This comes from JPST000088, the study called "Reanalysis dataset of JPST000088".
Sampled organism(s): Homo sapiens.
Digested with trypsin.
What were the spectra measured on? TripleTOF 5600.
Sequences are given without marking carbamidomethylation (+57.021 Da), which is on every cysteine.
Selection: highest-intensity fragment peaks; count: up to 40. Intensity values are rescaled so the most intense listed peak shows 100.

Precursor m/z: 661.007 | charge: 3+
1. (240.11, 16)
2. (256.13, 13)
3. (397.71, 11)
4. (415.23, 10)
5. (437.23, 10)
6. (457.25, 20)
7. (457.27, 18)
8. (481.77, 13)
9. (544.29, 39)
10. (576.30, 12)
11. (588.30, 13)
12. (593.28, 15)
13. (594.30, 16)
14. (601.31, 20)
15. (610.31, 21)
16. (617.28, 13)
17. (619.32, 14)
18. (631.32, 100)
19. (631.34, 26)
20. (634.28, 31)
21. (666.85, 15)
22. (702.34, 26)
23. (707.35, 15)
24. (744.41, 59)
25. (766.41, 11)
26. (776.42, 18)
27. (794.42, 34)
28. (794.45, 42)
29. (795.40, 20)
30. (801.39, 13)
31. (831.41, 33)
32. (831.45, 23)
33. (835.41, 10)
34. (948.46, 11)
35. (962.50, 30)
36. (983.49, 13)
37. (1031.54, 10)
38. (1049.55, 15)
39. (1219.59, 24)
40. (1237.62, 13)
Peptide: RPPGPTTSPASTSLSSPGQR 90%
Modifications: none
Bonds covered: 8 of 19
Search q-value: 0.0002
Precursor neutral mass: 1979.999 Da
Order not shown by the fragments: R1-S8, P9-A10, P17-R20
Ions assigned: {"457.25": "y4", "544.29": "y5", "631.32": "y6", "744.41": "y7", "831.45": "y8", "594.30": "y12(2+)", "794.42": "b8", "397.71": "b8(2+)", "962.50": "b10", "1049.55": "b11", "1237.62": "b13", "619.32": "b13(2+)", "776.42": "b8-H2O", "437.23": "b9-H2O(2+)", "1031.54": "b11-H2O", "1219.59": "b13-H2O", "610.31": "b13-H2O(2+)", "666.85": "b14-H2O(2+)", "831.41": "b18-NH3(2+)", "256.13": "int. GPT"}